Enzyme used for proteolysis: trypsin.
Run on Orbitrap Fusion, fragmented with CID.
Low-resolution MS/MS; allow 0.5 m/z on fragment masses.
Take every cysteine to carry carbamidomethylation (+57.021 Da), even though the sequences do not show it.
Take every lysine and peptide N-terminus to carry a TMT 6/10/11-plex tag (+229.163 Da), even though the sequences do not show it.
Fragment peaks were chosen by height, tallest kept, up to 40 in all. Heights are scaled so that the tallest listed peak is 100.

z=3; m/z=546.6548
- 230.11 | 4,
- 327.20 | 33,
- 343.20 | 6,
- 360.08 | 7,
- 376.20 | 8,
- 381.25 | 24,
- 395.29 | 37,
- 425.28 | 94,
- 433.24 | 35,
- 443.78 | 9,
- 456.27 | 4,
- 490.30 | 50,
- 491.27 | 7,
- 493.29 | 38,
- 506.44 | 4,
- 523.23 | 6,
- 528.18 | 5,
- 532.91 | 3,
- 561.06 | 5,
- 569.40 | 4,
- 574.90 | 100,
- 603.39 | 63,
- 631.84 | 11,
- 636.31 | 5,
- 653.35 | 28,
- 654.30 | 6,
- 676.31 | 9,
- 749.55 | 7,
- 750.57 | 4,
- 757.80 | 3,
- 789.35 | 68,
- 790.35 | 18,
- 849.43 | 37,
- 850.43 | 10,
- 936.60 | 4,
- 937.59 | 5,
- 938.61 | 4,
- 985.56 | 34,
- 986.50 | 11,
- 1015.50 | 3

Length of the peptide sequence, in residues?
It contains 10 residues.

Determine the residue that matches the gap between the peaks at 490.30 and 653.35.
gap=163.05; residue=tyrosine (Y); residue mass=163.06

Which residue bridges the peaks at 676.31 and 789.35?
Gap 113.04: leucine or isoleucine (L/I), residue mass 113.08.

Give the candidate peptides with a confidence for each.
LM[Oxidation]WIPVYGGK
Reliability: 95%
Competing matches: none close

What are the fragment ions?
376.20	y1
433.24	y2
490.30	y3
653.35	y4
327.20	y4^2
849.43	y6
425.28	y6^2
343.20	b1
676.31	b3
789.35	b4
395.29	b4^2
443.78	b5^2
985.56	b6
493.29	b6^2
603.39	b8^2
631.84	b9^2
636.31	y4-17
574.90	y8^2 or b7^2
491.27	y3 iso1
654.30	y4 iso1
790.35	b4 iso1
850.43	y6 iso1
986.50	b6 iso1

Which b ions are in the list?
b1, b3, b4, b5, b6, b8 and b9.